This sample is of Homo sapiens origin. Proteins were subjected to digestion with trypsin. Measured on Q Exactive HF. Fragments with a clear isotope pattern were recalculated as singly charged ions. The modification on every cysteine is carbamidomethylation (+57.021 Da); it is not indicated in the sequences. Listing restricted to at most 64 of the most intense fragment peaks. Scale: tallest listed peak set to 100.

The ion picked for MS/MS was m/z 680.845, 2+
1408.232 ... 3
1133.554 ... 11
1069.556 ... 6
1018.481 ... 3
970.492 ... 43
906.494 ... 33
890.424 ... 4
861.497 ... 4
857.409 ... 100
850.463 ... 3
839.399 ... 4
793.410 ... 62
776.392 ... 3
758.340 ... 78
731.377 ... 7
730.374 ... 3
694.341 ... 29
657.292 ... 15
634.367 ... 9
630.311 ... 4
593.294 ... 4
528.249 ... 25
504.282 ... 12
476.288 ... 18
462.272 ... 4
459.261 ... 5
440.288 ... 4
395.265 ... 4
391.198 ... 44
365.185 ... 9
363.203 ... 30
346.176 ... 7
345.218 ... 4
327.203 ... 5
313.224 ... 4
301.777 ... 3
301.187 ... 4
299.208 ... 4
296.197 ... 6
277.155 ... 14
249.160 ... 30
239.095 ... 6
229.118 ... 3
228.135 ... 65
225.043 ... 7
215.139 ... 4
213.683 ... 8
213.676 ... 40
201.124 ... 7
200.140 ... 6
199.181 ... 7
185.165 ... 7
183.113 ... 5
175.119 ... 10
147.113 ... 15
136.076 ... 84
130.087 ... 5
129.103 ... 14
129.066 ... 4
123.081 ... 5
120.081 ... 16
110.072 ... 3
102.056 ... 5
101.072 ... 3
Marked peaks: y7 = 857.409, Y immonium = 136.076, y6 = 758.340, b3 = 228.135, y7-CH4SO = 793.410, b4 = 391.198, y8 = 970.492, y8-CH4SO = 906.494, int(LY-CO) = 249.160, a4 = 363.203, y6-CH4SO = 694.341, y4 = 528.249, a5 = 476.288, y1 = 147.113, y5 = 657.292, y1-H2O = 129.103, int(LY) = 277.155, b5 = 504.282, y9 = 1133.554, y3 = 365.185, y2-NH3 = 201.124, a3 = 200.140, y9-CH4SO = 1069.556, y1-NH3 = 130.087, E immonium = 102.056, y7-H2O = 839.399, y3-CH4SO = 301.187, y5-CH4SO = 593.294
Candidate peptides: {"GGLYIVTEYM[Oxidation]AK": "99%"}
PTMs: oxidation on M10 | Matched intensity: 78% | Bond coverage: 8 of 11 | Order not fixed by the main ion series: G1-L3, M10-A11